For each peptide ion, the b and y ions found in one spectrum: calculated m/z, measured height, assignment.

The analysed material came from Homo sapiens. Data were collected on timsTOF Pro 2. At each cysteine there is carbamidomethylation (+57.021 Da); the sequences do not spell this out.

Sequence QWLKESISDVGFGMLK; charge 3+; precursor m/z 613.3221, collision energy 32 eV
[391.237] 30 = y3
[544.275] 44 = b9(2+)
[556.324] 30 = b4
[595.327] 42 = y5
[622.320] 73 = b11(2+)
[652.349] 69 = y6
[685.367] 45 = b5
[705.869] 44 = y13(2+)
[751.417] 18 = y7
[762.411] 42 = y14(2+)
[866.444] 31 = y8
[953.476] 100 = y9
[1087.542] 5 = b9
[1153.592] 11 = y11
[1186.610] 29 = b10

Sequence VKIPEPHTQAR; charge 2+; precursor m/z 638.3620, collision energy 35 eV
[341.255] 89 = b3
[374.215] 20 = y3
[567.350] 58 = b5
[709.374] 58 = y6
[838.417] 9 = y7
[902.509] 18 = b8
[935.469] 100 = y8
[1030.568] 31 = b9
[1048.553] 44 = y9

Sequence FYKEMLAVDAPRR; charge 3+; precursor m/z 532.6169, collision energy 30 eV
[250.159] 30 = y4(2+)
[392.725] 33 = y7(2+)
[428.273] 46 = y3
[449.267] 45 = y8(2+)
[499.310] 39 = y4
[514.787] 28 = y9(2+)
[568.277] 41 = b4
[579.308] 49 = y10(2+)
[614.337] 24 = y5
[643.356] 100 = y11(2+)
[713.405] 25 = y6
[724.888] 56 = y12(2+)
[784.442] 33 = y7

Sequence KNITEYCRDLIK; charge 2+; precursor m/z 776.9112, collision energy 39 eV
[373.281] 100 = y3
[586.320] 60 = b5
[644.409] 82 = y5
[749.383] 10 = b6
[967.503] 39 = y7
[1096.546] 39 = y8
[1180.542] 72 = b9
[1197.593] 53 = y9
[1293.626] 49 = b10
[1310.677] 26 = y10
[1406.710] 13 = b11

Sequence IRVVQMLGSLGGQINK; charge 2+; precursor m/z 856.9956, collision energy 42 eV
[374.240] 100 = y3
[559.320] 55 = y5
[596.388] 93 = b5
[616.341] 89 = y6
[840.512] 95 = b7
[897.534] 89 = b8
[1097.650] 49 = b10
[1117.603] 25 = y11
[1452.836] 56 = b14

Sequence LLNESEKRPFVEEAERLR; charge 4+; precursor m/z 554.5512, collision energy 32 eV
[322.696] 54 = y5(2+)
[341.218] 36 = b3
[387.217] 69 = y6(2+)
[557.293] 44 = b5
[573.347] 50 = y4
[623.333] 52 = y10(2+)
[701.383] 100 = y11(2+)
[765.431] 6 = y12(2+)
[773.426] 18 = y6
[873.468] 53 = y14(2+)
[886.447] 27 = b15(2+)
[937.990] 48 = y15(2+)

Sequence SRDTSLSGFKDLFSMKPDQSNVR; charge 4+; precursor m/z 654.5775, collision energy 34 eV
[408.204] 62 = y7(2+)
[472.251] 49 = y8(2+)
[475.262] 31 = y4
[540.278] 47 = b10(2+)
[547.247] 16 = b5
[581.288] 48 = y10(2+)
[597.791] 52 = b11(2+)
[603.321] 71 = y5
[654.333] 15 = b12(2+)
[654.822] 62 = y11(2+)
[660.331] 15 = b6
[718.348] 38 = y6
[727.867] 46 = b13(2+)
[747.363] 30 = b7
[768.877] 45 = y13(2+)
[804.385] 54 = b8
[815.401] 100 = y7
[832.925] 40 = y14(2+)
[836.904] 43 = b15(2+)
[900.951] 39 = b16(2+)
[906.459] 41 = y15(2+)
[943.496] 14 = y8
[951.453] 50 = b9
[1079.548] 22 = b10
[1161.568] 38 = y10
[1307.659] 34 = b12

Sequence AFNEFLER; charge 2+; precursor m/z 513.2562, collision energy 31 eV
[304.162] 48 = y2
[333.156] 71 = b3
[417.246] 18 = y3
[462.198] 41 = b4
[564.314] 18 = y4
[693.357] 100 = y5
[807.400] 58 = y6
[851.393] 26 = b7
[954.468] 25 = y7